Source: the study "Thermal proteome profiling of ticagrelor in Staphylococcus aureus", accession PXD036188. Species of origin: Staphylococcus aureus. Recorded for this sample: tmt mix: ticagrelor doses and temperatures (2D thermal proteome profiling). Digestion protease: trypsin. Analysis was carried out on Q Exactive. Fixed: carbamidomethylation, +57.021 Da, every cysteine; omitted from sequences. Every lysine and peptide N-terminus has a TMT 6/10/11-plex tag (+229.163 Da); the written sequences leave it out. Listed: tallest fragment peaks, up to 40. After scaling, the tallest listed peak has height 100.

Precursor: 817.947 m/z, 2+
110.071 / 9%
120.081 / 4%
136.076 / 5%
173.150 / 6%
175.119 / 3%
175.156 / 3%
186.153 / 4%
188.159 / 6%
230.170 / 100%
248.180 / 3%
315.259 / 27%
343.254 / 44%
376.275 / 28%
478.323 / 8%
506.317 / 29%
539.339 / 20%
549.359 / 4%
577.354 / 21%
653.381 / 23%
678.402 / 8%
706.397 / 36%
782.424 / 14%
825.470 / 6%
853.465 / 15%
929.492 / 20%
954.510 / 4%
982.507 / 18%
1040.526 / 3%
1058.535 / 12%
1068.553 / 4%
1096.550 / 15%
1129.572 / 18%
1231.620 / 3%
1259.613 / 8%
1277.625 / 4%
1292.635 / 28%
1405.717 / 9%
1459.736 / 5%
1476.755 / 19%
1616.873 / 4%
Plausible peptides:
  LYAEFENYK - high
Molecular formula: C72[13C]8H117N13[15N]2O21
Calculated mass: 1633.8758 Da
Intensity explained: 88%
Bonds covered: 8 of 8
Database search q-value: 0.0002
Organism: Staphylococcus aureus
Order taken from the database: none
Identified fragments:
110.071 / 9% n/a
120.081 / 4% immonium F
136.076 / 5% immonium Y
173.150 / 6% n/a
175.119 / 3% n/a
175.156 / 3% n/a
186.153 / 4% n/a
188.159 / 6% n/a
230.170 / 100% intact tag
248.180 / 3% n/a
315.259 / 27% a1
343.254 / 44% b1
376.275 / 28% y1
478.323 / 8% a2
506.317 / 29% b2
539.339 / 20% y2
549.359 / 4% a3
577.354 / 21% b3
653.381 / 23% y3
678.402 / 8% a4
706.397 / 36% b4
782.424 / 14% y4
825.470 / 6% a5
853.465 / 15% b5
929.492 / 20% y5
954.510 / 4% a6
982.507 / 18% b6
1040.526 / 3% y6-H2O
1058.535 / 12% y6
1068.553 / 4% a7
1096.550 / 15% b7
1129.572 / 18% y7
1231.620 / 3% a8
1259.613 / 8% b8
1277.625 / 4% n/a
1292.635 / 28% y8
1405.717 / 9% n/a
1459.736 / 5% n/a
1476.755 / 19% n/a
1616.873 / 4% n/a